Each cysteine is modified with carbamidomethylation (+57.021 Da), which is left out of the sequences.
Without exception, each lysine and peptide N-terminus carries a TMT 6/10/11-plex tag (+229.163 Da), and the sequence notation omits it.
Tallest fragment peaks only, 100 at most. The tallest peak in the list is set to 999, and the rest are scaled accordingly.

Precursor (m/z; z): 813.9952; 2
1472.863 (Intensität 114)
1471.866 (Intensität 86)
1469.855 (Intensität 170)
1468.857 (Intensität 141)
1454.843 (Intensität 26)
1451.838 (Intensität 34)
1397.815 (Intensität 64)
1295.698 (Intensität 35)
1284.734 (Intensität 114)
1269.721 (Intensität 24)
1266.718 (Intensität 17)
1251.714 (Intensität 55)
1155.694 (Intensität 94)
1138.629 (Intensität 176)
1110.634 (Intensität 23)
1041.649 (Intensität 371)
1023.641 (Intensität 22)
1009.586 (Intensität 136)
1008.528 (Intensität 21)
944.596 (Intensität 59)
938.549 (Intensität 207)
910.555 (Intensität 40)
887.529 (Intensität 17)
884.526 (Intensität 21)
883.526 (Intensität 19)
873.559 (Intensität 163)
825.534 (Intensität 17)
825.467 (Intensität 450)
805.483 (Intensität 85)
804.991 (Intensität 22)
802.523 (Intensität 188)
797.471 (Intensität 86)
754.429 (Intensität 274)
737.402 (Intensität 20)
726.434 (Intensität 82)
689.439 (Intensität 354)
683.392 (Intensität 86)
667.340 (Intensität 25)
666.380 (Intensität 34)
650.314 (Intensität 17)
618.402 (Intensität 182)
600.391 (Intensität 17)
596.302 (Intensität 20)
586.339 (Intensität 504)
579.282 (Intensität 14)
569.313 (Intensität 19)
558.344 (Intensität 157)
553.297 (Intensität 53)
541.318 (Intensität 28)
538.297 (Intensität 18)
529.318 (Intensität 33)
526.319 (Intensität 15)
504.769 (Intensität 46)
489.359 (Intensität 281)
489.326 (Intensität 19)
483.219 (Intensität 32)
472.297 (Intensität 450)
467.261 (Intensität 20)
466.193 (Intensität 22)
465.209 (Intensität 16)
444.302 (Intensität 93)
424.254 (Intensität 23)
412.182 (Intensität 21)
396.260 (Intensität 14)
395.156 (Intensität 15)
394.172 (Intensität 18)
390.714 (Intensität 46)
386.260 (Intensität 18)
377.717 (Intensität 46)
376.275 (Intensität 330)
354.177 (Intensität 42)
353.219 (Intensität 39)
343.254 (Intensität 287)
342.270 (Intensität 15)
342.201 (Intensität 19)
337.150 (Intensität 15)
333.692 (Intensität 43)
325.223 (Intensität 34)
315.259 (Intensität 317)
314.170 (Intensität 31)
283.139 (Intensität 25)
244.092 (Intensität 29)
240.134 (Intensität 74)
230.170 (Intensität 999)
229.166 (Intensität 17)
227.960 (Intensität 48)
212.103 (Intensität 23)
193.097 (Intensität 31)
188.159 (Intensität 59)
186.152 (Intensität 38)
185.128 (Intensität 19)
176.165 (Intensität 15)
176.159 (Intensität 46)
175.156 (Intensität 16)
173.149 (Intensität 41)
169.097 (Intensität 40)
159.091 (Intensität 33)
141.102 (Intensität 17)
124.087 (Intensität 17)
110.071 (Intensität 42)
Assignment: IENPAAIAELK
Confidence in the match: 0.99
PTMs: only the fixed ones | Formula: C68[13C]8H129N15[15N]2O21 | Monoisotopic mass: 1625.9758 Da | Share of listed intensity explained: 80% | Measured neutral mass: 1625.976 Da | Residues whose order the peaks leave open: none
Ions assigned: 141.102 -> internal-PA-CO; 169.097 -> internal-PA; 185.128 -> internal-AI; 212.103 -> internal-NP; 230.170 -> intact tag; 240.134 -> internal-PAA; 244.092 -> internal-EN; 283.139 -> internal-NPA; 314.170 -> internal-IAE; 315.259 -> a_1+; 343.254 -> b_1+; 353.219 -> internal-PAAI; 354.177 -> internal-NPAA; 376.275 -> y_1+; 412.182 -> internal-ENPA; 424.254 -> internal-PAAIA; 444.302 -> a_2+; 472.297 -> b_2+; 489.359 -> y_2+; 553.297 -> internal-PAAIAE; 558.344 -> a_3+; 569.313 -> b_3-NH3+; 586.339 -> b_3+; 600.391 -> y_3-H2O+; 618.402 -> y_3+; 683.392 -> b_4+; 689.439 -> y_4+; 726.434 -> a_5+; 737.402 -> b_5-NH3+; 754.429 -> b_5+; 797.471 -> a_6+; 802.523 -> y_5+; 804.991 -> prec-H2O++; 805.483 -> prec-NH3++; 825.467 -> b_6+; 873.559 -> y_6+; 910.555 -> a_7+; 938.549 -> b_7+; 944.596 -> y_7+; 1009.586 -> b_8+; 1023.641 -> y_8-H2O+; 1041.649 -> y_8+; 1110.634 -> a_9+; 1138.629 -> b_9+; 1155.694 -> y_9+; 1251.714 -> b_10+; 1266.718 -> y_10-H2O+; 1284.734 -> y_10+

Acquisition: Origin (species): Drosophila melanogaster. Sample conditions: material: embryos; time: 18-24 h after egg laying; extract: anti-HA immunoprecipitation; mixed conditions: BRWD3-HA IP and Oregon-R control IP, 3 replicates each. The protein sample was treated with trypsin for digestion. Spectra from Orbitrap Fusion, fragmentation method HCD.